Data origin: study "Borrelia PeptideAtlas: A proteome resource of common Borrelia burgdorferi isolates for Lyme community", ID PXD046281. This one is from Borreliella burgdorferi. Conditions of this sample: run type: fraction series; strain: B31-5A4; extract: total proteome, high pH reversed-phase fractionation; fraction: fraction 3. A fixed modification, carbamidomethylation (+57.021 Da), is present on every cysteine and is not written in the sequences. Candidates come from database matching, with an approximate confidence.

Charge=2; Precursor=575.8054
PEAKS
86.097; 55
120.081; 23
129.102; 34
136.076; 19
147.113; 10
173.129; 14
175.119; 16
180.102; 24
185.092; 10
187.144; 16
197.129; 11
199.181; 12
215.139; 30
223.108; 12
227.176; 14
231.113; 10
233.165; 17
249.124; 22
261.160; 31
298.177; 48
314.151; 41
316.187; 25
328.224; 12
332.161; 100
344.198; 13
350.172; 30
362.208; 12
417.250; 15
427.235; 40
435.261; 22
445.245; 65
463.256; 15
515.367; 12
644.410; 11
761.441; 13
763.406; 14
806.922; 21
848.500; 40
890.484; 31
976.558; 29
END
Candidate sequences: no confident match
Observed mass: 1149.596 Da